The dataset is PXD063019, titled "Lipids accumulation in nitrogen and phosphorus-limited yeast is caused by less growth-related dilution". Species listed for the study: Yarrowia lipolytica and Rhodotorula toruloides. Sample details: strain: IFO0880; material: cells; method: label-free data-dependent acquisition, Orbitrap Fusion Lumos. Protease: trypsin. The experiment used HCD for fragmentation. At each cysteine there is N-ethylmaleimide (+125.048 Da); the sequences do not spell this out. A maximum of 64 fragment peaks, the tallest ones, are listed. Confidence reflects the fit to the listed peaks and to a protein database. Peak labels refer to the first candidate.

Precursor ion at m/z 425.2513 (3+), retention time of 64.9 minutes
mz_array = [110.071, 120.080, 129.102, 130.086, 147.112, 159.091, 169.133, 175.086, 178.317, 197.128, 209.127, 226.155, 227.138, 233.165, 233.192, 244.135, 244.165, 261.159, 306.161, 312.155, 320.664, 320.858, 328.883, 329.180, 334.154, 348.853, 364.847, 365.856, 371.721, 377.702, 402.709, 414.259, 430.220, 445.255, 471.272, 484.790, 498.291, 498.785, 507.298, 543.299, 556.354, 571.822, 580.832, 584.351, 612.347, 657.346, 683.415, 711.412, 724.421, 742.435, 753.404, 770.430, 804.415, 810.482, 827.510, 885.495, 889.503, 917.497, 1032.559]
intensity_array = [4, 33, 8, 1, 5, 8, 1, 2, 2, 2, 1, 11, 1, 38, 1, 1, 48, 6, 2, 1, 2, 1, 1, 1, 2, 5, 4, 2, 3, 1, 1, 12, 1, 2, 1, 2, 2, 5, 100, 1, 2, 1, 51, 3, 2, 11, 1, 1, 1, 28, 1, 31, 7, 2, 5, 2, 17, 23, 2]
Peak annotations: 147.112 [y1+]; 244.165 [y2+]; 827.510 [y7+]; 414.259 [y7++]; 507.298 [y8++]; 580.832 [y9++]; 261.159 [b2+]; 917.497 [b7+]; 129.102 [y1-H2O+]; 130.086 [y1-NH3+]; 226.155 [y2-H2O+]; 227.138 [y2-NH3+]; 810.482 [y7-NH3+]; 498.291 [y8-H2O++]; 498.785 [y8-NH3++]; 571.822 [y9-H2O++]; 233.165 [a2+]; 889.503 [a7+]; 306.161 [internal FW-CO]; 334.154 [internal FW]; 430.220 [internal WSR]; 543.299 [internal WSRI]; 120.080 [immonium F]; 159.091 [immonium W]
Top candidate: LFWSRINIPK
Estimated probability: 0.99
Modified residues: none | Precursor error: -1.7 ppm | Explained intensity: 74% | Backbone bonds with an ion: 6 of 9 | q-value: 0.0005 | Precursor neutral mass: 1272.732 Da | Order not shown by the fragments: S4-N7